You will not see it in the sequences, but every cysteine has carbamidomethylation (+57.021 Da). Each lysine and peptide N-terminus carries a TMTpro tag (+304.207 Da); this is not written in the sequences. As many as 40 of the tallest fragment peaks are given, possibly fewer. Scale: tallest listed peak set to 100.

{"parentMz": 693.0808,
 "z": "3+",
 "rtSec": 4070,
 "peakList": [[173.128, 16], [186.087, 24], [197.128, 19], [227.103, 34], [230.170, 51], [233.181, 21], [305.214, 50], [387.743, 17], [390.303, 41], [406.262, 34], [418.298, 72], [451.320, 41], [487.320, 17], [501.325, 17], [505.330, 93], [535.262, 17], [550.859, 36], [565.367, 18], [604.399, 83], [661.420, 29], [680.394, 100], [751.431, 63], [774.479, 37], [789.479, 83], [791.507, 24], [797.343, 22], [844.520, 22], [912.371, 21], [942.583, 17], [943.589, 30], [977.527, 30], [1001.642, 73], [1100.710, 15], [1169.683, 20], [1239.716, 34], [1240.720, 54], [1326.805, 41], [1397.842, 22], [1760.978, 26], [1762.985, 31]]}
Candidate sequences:
#1 LFDAPEVPLPSRK (near certain, 99%)
PTMs: only the fixed ones | Elemental formula: C84[13C]14H159N19[15N]4O25 | Precursor mass error: -1.1 ppm | Matched intensity: 50% | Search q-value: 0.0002 | From protein: Serine/threonine-protein kinase mTOR (Mtor, P42346) | Measured neutral mass: 2076.221 Da
Identified fragments: 197.128 int(VP); 227.103 int(PE); 305.214 whole tag; 387.743 y4-NH3 2+; 390.303 a1; 418.298 b1; 451.320 y1; 501.325 y6 2+; 550.859 y7 2+; 565.367 b2; 680.394 b3; 751.431 b4; 774.479 y4-NH3; 791.507 y4; 977.527 b6; 1001.642 y6; 1100.710 y7; 1326.805 y9; 1397.842 y10

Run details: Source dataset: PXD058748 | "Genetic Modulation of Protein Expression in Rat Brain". The analysed material came from Rattus norvegicus. Conditions of this sample: material: whole brain. The enzyme used for digestion was trypsin. The fragmentation method was HCD, and the measurements were made on Orbitrap Fusion.